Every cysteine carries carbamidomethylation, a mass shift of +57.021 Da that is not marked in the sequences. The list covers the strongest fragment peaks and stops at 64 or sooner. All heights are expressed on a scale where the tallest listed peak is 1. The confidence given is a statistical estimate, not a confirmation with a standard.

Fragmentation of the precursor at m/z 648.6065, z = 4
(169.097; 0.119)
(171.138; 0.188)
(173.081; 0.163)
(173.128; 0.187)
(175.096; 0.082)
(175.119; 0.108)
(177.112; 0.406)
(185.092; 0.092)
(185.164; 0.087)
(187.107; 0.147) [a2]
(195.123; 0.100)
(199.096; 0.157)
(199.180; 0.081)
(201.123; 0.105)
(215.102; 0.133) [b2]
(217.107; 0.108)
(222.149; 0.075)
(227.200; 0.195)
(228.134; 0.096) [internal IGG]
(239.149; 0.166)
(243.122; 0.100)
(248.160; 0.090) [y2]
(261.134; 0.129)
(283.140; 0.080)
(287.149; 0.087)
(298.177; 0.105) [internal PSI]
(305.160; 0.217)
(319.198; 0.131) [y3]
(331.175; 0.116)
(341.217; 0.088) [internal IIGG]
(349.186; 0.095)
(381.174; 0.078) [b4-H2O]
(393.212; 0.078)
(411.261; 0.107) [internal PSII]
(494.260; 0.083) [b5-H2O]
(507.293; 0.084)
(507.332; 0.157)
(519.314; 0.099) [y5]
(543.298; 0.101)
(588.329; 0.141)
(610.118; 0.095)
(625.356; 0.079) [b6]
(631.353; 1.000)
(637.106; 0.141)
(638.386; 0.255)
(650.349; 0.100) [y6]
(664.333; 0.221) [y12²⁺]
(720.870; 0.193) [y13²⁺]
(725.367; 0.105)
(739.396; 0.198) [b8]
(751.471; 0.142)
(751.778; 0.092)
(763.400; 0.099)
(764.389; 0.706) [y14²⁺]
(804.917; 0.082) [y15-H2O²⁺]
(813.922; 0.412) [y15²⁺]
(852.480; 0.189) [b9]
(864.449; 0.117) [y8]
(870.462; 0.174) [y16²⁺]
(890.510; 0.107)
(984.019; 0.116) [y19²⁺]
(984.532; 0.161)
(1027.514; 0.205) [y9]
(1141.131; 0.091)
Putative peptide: VDPSIIGGLIVSIGDKYVDMSIATK
Confidence: confident, 99%
Calculated monoisotopic mass: 2590.3928 Da
Matched intensity: 39%
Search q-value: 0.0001
Neutral mass: 2590.397 Da

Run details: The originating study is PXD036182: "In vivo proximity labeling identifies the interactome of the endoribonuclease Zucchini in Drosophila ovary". The sample derives from Drosophila melanogaster. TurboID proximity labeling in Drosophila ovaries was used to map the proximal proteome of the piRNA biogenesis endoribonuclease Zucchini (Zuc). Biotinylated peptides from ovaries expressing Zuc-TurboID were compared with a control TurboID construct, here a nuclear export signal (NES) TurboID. Conditions of this sample: material: ovary; genotype: transgenic Zucchini-TurboID; treatment: bait: Zucchini-TurboID; extract: streptavidin-enriched biotinylated peptides. Digestion: trypsin. Fragmentation: HCD; instrument: Orbitrap Eclipse.